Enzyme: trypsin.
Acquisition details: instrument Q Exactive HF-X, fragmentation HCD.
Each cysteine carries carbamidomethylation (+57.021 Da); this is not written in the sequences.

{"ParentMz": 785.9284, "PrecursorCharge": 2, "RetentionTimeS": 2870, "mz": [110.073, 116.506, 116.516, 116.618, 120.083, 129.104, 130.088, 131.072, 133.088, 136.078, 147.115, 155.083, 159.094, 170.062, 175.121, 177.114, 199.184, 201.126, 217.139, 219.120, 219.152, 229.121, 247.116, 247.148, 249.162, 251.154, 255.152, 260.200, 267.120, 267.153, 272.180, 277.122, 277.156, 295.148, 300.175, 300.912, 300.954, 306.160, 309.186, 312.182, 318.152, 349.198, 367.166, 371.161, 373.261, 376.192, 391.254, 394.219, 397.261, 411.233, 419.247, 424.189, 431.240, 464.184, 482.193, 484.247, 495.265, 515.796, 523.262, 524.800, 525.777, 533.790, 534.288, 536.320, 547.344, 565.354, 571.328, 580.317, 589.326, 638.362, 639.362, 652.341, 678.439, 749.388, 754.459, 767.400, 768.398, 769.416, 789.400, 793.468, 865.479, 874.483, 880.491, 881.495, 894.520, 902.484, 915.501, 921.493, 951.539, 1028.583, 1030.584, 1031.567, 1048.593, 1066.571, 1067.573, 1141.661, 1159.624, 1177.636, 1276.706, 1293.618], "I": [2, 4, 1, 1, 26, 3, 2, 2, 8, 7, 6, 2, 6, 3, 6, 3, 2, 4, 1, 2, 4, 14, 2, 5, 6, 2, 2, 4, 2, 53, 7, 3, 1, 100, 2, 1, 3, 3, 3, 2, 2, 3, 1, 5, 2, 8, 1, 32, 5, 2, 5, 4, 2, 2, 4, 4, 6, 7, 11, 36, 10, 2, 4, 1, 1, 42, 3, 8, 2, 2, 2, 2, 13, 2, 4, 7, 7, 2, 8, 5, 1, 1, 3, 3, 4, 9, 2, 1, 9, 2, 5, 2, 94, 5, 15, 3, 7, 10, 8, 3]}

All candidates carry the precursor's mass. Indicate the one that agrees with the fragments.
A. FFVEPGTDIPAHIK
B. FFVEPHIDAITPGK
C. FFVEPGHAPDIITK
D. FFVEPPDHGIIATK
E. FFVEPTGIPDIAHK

FFVEPGTDIPAHIK (A). Tally of matched b and y ions: 16 for A, 10 for B, 11 for C, 10 for D and 11 for E.

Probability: 99%
Fragment matches: Imm-H at 110.073, Imm-F at 120.083, y1-H2O at 129.104, y1-NH3 at 130.088, y1 at 147.115, internal PG at 155.083, internal VE-CO at 201.126, internal FV-CO at 219.152, internal VE at 229.121, internal FV at 247.148, internal HI at 251.154, y2 at 260.200, a2 at 267.153, b2 at 295.148, internal PAH at 306.160, internal PGTD at 371.161, internal FVE at 376.192, b3 at 394.219, y3 at 397.261, internal IPAH at 419.247, internal PGTDI at 484.247, a4 at 495.265, y10-H2O 2+ at 515.796, b4 at 523.262, y10 2+ at 524.800, y5 at 565.354, y11-H2O 2+ at 580.317, y11 2+ at 589.326, y6 at 678.439, y7 at 793.468, y8 at 894.520, y9 at 951.539, y10-H2O at 1030.584, y10-NH3 at 1031.567, y10 at 1048.593, y11-H2O at 1159.624, y11 at 1177.636, y12 at 1276.706